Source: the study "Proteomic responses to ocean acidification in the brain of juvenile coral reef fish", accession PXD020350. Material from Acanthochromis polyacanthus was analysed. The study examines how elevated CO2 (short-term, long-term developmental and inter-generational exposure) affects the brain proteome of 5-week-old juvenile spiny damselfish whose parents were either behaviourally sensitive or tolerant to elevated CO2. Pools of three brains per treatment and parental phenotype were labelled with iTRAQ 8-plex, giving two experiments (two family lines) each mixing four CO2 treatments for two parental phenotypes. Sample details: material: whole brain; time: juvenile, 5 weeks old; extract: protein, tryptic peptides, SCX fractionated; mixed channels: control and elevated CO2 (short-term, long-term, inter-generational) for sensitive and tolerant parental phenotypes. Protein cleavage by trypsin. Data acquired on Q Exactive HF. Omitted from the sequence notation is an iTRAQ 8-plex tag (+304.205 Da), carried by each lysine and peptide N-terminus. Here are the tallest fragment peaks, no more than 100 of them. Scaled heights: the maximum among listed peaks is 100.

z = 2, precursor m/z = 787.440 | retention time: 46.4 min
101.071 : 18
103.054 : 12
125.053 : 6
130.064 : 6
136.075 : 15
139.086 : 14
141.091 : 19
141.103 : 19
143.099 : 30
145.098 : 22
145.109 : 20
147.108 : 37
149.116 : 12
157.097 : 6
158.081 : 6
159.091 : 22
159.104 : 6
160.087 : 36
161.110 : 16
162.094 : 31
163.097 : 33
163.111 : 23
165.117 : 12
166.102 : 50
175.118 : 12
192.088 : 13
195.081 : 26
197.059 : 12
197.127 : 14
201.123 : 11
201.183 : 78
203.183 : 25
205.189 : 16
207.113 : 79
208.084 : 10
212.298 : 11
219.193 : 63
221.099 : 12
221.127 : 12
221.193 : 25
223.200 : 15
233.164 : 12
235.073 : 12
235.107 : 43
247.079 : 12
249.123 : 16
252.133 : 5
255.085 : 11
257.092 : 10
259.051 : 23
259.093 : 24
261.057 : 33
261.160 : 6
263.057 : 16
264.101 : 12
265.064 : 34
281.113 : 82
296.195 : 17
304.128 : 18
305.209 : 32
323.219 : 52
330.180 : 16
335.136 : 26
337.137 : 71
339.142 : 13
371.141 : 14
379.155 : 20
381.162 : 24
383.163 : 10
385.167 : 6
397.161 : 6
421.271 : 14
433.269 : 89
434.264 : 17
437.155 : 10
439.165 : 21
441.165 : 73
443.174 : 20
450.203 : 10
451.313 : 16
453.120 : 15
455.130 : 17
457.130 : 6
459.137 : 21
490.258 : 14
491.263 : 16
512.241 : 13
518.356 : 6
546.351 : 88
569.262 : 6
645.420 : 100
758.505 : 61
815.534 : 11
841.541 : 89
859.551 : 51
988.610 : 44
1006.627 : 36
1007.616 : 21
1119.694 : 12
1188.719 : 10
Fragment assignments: y2 at 281.11, b1 at 433.27, b2 at 546.35, b3 at 645.42, b4 at 758.51, b5 at 859.55, b6 at 1006.63, b7 at 1119.69, b5-18 at 841.54, b6-18 at 988.61, b8-18 at 1188.72, a2 at 518.36, imm(Q) at 101.07, cleaved tag at 305.21
Peptide call: QIVLTFLSSFD
Confidence: 99%
Mods: only the fixed ones
Monoisotopic mass: 1572.8706 Da
Source protein: ATP synthase subunit alpha (A0A3Q1G4F0)
Residues: 543-553
Taxon: Acanthochromis polyacanthus
Stretches of unproven order: F10-D11